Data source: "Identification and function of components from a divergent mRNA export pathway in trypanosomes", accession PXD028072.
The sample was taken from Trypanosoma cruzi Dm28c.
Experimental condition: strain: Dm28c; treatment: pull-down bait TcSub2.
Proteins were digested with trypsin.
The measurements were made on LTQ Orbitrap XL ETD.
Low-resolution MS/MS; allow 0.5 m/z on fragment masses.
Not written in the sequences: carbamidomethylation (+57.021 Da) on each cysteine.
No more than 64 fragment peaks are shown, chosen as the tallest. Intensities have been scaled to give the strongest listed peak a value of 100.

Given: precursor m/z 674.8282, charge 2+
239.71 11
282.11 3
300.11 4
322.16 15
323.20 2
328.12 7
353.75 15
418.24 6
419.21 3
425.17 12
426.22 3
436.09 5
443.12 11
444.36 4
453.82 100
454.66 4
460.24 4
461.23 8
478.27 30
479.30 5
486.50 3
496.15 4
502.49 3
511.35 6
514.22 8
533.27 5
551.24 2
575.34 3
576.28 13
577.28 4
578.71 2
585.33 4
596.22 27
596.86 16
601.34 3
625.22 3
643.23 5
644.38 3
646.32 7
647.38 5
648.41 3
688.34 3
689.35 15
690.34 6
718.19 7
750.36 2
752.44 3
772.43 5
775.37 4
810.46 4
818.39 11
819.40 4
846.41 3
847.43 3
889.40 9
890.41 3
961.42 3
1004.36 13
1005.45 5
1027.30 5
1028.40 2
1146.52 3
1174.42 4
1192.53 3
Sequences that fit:
  [Formyl]-EGLDAELDRFR - 90%
Modifications: formylation on the N-terminus; Elemental formula: C57H89N17O21; Calculated mass: 1347.6419 Da; Precursor mass error: -0.0 ppm; Share of listed intensity explained: 72%; Bonds covered: 8 of 10; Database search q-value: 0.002; Precursor neutral mass: 1347.642 Da
Fragment matches: 300.11 -> a3, 322.16 -> y2, 328.12 -> b3, 353.75 -> y5(2+), 418.24 -> y6(2+), 425.17 -> b4-H2O, 426.22 -> b4-H2O M+1, 443.12 -> b4, 453.82 -> y7(2+), 460.24 -> y3-H2O, 461.23 -> y3-NH3, 478.27 -> y3, 479.30 -> y3 M+1, 496.15 -> b5-H2O, 514.22 -> b5, 575.34 -> y4-H2O, 576.28 -> y4-NH3, 577.28 -> y4-NH3 M+1, 596.22 -> y10(2+), 625.22 -> b6-H2O, 643.23 -> b6, 688.34 -> y5-H2O, 689.35 -> y5-NH3, 690.34 -> y5-NH3 M+1, 818.39 -> y6-NH3, 819.40 -> y6-NH3 M+1, 889.40 -> y7-NH3, 890.41 -> y7-NH3 M+1, 1004.36 -> y8-NH3, 1005.45 -> y8-NH3 M+1, 1146.52 -> a10, 1174.42 -> b10